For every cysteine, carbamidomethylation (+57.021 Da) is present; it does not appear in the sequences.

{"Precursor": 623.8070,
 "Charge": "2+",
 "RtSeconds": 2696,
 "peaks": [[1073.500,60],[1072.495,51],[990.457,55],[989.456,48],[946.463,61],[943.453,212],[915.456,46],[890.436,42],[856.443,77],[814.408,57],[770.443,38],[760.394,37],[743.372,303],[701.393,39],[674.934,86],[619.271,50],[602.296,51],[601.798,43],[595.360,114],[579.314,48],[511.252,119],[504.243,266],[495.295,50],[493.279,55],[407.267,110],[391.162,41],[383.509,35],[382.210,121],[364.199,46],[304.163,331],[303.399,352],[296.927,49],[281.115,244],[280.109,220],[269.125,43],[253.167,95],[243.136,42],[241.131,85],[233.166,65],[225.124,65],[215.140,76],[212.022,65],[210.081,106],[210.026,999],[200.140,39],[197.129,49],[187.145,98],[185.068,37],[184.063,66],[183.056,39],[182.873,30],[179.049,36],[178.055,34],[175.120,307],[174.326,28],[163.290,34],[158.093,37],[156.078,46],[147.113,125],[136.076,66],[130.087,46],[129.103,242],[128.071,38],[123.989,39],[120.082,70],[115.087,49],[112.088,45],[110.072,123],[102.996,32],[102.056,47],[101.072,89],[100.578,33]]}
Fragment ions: 175.120 -> y1, 304.163 -> y2, 504.243 -> y4, 619.271 -> y5, 989.456 -> y8, 743.372 -> b6, 814.408 -> b7, 943.453 -> b8, 1072.495 -> b9, 158.093 -> y1-NH3, 241.131 -> b2-NH3, 915.456 -> a8, 101.072 -> imm. Q, 102.056 -> imm. E, 112.088 -> imm. R-NH3, 990.457 -> y8 iso1, 1073.500 -> b9 iso1
Proposed sequence: TREQLDAEER
Estimated confidence: almost certain
Other contenders: none in contention
Monoisotopic mass: 1245.5949 Da; Precursor error: +3.6 ppm; Bonds covered: 6 of 9

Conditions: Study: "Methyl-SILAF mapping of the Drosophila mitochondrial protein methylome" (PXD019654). The sample was taken from Drosophila melanogaster. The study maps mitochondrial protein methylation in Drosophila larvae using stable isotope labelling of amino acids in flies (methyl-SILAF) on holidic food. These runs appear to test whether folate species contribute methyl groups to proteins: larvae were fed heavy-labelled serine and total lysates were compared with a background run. Larvae grown on holidic food with light or isotope-labelled serine; total larval proteins reduced, alkylated, trypsin-digested, desalted on C18; LC-MS/MS on Q Exactive HF. Proteins were subjected to digestion with trypsin. MS2 fragmentation method: HCD.